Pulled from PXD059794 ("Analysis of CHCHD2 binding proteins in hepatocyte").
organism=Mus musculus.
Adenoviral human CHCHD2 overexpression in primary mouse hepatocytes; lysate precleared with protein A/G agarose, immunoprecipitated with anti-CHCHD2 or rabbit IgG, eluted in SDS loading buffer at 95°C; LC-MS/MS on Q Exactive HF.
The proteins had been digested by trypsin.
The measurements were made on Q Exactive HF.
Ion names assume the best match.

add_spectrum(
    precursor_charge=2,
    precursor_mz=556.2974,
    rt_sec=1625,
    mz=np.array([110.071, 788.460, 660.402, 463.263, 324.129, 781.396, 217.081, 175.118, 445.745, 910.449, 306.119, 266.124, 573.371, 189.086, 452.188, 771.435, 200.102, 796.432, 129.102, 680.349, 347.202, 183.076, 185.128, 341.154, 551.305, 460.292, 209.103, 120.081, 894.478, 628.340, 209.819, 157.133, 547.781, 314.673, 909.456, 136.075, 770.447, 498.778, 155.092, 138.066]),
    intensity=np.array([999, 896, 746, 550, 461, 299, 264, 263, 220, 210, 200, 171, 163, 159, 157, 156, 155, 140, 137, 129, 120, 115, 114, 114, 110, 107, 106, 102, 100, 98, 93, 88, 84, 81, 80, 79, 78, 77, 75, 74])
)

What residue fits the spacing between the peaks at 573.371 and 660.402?
With a residue mass of 87.032, serine (S) matches the gap of 87.031.

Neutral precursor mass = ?
Neutral mass = 2 × (m/z − 1.00728) = 1110.580 Da.

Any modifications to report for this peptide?
None to report.

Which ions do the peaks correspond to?
175.118: y1 +R
347.202: y3 +AT
573.371: y5 +LL
660.402: y6 +S
788.460: y7 +Q
463.263: y8++ +H
498.778: y9++ +A
324.129: b3 +DAH
452.188: b4 +Q
770.447: y7-H2O
771.435: y7-NH3
306.119: b3-H2O
547.781: p-NH3++
157.133: int. LA-CO
185.128: int. LA
209.103: int. AH
266.124: int. HQ
110.071: Imm-H

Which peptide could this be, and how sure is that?
DAHQSLLATR
How sure: firm
Alternatives: none close

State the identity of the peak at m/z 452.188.
The m/z 452.188 peak is b4, meaning the first 4 residues (DAHQ), charge 1+.